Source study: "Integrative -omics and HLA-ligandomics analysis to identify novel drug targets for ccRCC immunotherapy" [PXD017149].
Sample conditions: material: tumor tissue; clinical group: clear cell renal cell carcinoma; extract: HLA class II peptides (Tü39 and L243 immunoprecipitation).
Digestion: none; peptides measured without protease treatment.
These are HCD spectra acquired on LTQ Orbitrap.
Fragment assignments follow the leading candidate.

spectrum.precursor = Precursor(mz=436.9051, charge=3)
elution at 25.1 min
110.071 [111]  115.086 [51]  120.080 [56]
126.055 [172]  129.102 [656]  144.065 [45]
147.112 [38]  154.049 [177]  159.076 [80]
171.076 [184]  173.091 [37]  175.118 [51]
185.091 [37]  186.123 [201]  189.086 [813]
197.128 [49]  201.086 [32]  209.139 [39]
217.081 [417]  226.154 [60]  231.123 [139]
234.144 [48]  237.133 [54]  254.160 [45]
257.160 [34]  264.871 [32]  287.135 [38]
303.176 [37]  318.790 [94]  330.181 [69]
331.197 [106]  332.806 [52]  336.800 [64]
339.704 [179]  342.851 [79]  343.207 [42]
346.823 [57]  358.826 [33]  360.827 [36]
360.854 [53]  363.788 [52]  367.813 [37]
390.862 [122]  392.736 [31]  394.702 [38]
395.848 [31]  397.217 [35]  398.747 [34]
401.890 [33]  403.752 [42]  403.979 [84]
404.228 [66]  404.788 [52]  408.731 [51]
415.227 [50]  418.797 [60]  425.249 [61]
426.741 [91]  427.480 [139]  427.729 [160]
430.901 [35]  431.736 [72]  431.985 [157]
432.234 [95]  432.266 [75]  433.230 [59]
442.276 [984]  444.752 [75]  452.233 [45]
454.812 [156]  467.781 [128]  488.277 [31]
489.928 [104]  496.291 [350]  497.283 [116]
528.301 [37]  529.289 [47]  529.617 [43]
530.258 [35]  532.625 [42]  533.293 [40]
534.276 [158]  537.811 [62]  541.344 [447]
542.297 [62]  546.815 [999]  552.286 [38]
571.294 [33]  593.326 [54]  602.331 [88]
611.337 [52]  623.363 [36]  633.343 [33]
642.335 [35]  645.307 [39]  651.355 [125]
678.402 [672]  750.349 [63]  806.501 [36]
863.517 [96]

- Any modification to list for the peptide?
  The answer is no.

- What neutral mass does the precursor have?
  Computed: 1307.693 Da. Method: (m/z − 1.00728) × 3.

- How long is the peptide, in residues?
  Number of residues: 13.

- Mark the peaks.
  immonium H 110.07; int(TG) 159.08; int(GK) 186.12; a2 189.09; int(VP) 197.13; int(HV-CO) 209.14; b2 217.08; int(HV) 237.13; int(PR) 254.16; int(AGK) 257.16; int(TGAG) 287.14; y10^3 331.20; y6^2 339.70; y7^2 403.75; y4-NH3 425.25; p-H2O^3 430.90; y8^2 432.27; y4 442.28; y9^2 467.78; y10^2 496.29; y11-H2O^2 537.81; y5 541.34; y11^2 546.82; b11-NH3^2 552.29; y12-H2O^2 602.33; y12^2 611.34; y6 678.40; b8-H2O 750.35; y7 806.50; y8 863.52

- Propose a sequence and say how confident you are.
  SETGAGKHVPRAV 99%